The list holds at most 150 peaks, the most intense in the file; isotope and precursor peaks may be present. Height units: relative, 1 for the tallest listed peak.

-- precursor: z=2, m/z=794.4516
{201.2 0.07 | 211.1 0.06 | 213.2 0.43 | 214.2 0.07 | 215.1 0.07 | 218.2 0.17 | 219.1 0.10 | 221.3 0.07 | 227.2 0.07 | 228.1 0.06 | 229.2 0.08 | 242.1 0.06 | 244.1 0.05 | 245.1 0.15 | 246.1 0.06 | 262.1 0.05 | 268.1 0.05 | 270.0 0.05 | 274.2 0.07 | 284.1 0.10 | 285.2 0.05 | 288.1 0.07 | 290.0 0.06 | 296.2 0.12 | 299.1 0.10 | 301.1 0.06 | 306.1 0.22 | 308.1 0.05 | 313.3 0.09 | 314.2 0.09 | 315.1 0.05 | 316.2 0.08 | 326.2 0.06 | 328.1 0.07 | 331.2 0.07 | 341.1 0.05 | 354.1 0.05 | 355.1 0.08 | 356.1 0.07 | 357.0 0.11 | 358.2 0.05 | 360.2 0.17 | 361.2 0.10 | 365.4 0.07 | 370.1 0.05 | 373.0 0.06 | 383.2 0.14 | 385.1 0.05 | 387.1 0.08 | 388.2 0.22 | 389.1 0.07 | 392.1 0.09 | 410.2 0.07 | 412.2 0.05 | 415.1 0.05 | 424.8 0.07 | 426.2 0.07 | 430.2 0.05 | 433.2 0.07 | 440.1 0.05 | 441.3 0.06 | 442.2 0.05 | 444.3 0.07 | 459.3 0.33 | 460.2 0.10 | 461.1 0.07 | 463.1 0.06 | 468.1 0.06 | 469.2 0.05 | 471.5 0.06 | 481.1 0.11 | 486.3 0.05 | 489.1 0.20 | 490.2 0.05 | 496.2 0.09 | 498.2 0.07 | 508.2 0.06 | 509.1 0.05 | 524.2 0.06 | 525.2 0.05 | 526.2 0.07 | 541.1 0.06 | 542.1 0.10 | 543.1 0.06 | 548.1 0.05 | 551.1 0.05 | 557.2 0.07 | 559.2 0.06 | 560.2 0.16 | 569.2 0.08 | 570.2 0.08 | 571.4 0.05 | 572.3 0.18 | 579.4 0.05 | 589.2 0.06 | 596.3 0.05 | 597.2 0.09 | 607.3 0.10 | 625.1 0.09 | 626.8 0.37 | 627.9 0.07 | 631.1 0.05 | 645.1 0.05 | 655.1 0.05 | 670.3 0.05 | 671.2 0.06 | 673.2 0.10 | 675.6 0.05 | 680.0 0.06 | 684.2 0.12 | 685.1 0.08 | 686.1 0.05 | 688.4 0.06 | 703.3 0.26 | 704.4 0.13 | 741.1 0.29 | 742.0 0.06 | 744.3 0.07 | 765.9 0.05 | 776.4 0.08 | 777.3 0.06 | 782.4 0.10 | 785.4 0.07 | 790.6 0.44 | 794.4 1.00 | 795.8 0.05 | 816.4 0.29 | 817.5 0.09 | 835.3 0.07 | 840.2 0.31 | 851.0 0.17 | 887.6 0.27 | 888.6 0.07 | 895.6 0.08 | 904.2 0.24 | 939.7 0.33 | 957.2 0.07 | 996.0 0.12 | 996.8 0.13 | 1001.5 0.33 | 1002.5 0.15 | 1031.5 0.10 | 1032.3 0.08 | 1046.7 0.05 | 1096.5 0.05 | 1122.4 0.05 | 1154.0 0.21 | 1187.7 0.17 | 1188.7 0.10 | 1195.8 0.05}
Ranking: {"VLTSWNALMIAGLAK": "99%"}
Mods: none; Calculated mass: 1586.8854 Da; Error: +2.0 ppm; Share of listed intensity explained: 27%; Bond coverage: 12 of 14; Protein's organism: Bacillus subtilis; Neutral mass: 1586.889 Da
Fragment annotation:
m/z 218.2: y2
m/z 331.2: y3
m/z 388.2: y4
m/z 459.3: y5
m/z 572.3: y6
m/z 703.3: y7
m/z 816.4: y8
m/z 887.6: y9
m/z 1001.5: y10
m/z 1187.7: y11
m/z 213.2: b2
m/z 314.2: b3
m/z 313.3: y3-H2O
m/z 441.3: y5-H2O
m/z 296.2: b3-H2O
m/z 383.2: b4-H2O
m/z 569.2: b5-H2O
m/z 684.2: b6-NH3
m/z 785.4: precursor-H2O^2+
m/z 389.1: y4 isotope
m/z 460.2: y5 isotope
m/z 704.4: y7 isotope
m/z 817.5: y8 isotope
m/z 888.6: y9 isotope
m/z 1002.5: y10 isotope
m/z 1188.7: y11 isotope

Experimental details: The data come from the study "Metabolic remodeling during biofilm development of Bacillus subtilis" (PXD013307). Taxonomy: Bacillus subtilis subsp. subtilis NCIB 3610 = ATCC 6051 = DSM 10. Recorded for this sample: strain: NCIB 3610; material: pellicle biofilm cells; time: 32 h. The sample was digested using trypsin. Fragmentation was carried out by HCD. Fragment tolerance: 0.5 m/z.